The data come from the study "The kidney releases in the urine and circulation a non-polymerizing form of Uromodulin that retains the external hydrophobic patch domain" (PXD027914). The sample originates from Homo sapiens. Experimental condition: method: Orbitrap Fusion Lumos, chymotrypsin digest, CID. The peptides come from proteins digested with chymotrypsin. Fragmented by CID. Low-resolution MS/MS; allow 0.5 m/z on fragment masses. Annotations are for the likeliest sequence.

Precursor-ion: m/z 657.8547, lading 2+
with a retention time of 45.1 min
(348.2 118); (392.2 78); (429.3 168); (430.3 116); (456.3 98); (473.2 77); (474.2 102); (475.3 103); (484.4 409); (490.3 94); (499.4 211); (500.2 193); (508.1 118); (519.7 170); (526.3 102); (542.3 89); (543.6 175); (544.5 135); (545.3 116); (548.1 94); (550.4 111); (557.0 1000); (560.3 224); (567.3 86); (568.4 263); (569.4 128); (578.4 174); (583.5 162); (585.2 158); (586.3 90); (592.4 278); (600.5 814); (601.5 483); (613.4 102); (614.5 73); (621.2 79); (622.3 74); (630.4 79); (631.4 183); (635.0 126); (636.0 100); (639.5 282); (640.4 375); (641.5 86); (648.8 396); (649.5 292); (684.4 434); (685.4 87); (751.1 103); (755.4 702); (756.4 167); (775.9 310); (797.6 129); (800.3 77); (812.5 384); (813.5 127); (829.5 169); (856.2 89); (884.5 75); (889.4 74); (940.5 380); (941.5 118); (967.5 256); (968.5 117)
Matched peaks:
557.0 → b11++
600.5 → y12++
755.4 → b7
684.4 → b6
648.8 → precursor-H2O++
812.5 → b8
940.5 → b9
568.4 → b5-NH3
560.3 → y6
631.4 → y7
756.4 → b7 13C
585.2 → b5
569.4 → b5-NH3 13C
813.5 → b8 13C
941.5 → b9 13C
613.4 → y7-H2O
456.3 → b4
542.3 → y6-H2O
685.4 → b6 13C
567.3 → b5-H2O
Leading candidate: DLAREVAGKGDAL
Confidence in the match: 0.99
Not ruled out: none in contention
Molecular formula: C55H95N17O20
Precursor error: +0.7 ppm
Backbone bonds with an ion: 8 of 12
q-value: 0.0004
Species: Homo sapiens
Observed mass: 1313.695 Da
Order not shown by the fragments: L2-R4, G10-D11, A12-L13